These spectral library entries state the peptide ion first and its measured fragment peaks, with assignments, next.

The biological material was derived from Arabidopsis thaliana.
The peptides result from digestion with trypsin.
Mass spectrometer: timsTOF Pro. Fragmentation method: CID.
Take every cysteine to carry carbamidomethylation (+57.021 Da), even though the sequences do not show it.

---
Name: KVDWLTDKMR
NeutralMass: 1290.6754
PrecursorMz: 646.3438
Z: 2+
mzs: [274.150,325.187,325.195,343.196,397.203,432.199,434.257,501.285,503.266,532.763,545.286,571.296,582.306,587.799,595.800,614.378,623.333,624.298,629.825,637.359,637.821,637.838,637.873,638.342,638.812,650.339,763.426,858.460,891.506,936.481,949.504,1032.505,1047.496,1062.607,1064.540,1291.698,1291.783]
intensities: [11,22,11,13,10,12,16,36,11,24,15,13,31,25,11,13,10,10,16,26,12,29,12,33,14,53,51,18,17,11,73,17,13,11,73,999,45]
label: [null,"b3-H2O",null,"b3",null,null,"y3",null,null,"y8^2",null,null,"y9^2",null,null,null,null,null,null,"prec-H2O^2",null,"prec-NH3^2",null,"prec-NH3^2 M+1",null,"y5","y6","b7",null,null,"y7",null,"y8-NH3",null,"y8","prec",null]
Assignment confidence: secure, 99%

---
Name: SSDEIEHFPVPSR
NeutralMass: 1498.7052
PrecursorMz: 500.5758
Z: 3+
mzs: [207.093,226.163,257.150,278.150,279.121,313.123,322.194,326.684,340.205,340.216,349.184,351.164,355.647,357.123,359.205,359.221,369.207,380.203,395.216,411.194,414.180,419.158,419.218,420.255,420.734,428.224,437.227,437.254,441.728,455.190,458.293,459.710,463.242,476.770,481.248,484.755,485.325,489.123,490.308,490.635,494.606,504.226,510.252,522.234,539.328,546.359,555.333,563.803,565.290,568.267,572.333,572.559,589.287,592.995,596.266,596.479,596.824,600.280,601.289,602.904,605.820,606.290,610.307,611.327,611.819,617.317,617.342,622.321,623.393,624.260,624.294,638.929,643.270,650.318,660.826,663.338,663.855,665.236,697.843,702.402,702.837,706.883,712.326,714.360,721.285,770.333,771.348,781.331,798.337,839.464,839.500,840.467,858.382,859.362,882.439,945.381,996.472,997.510,1095.541,1412.718]
intensities: [44,47,62,39,42,58,53,57,117,64,70,51,67,52,75,91,49,42,68,46,48,40,129,99,42,45,40,70,64,42,69,39,39,74,68,54,42,73,117,55,63,65,51,59,45,71,999,42,47,57,99,101,48,53,62,49,54,46,54,59,325,64,51,199,63,123,54,708,40,53,52,58,40,132,39,229,75,56,129,210,46,61,41,62,54,44,76,52,114,40,50,82,154,47,332,50,46,39,46,257]
label: [null,null,null,null,null,null,null,null,null,null,null,null,null,null,"y3",null,null,null,null,null,"int EHF",null,null,null,null,null,null,null,null,null,null,null,null,null,null,"y8^2",null,null,null,null,null,null,null,null,null,null,"y5",null,null,null,null,null,null,null,null,null,"y10-H2O^2",null,null,null,"y10^2",null,null,null,null,null,null,null,null,null,null,null,"b6-H2O",null,null,"y11^2",null,null,"y12-H2O^2","y6",null,null,null,null,null,null,null,null,"b7","y7",null,null,null,null,null,null,null,null,null,"y12"]
Assignment confidence: secure, 99%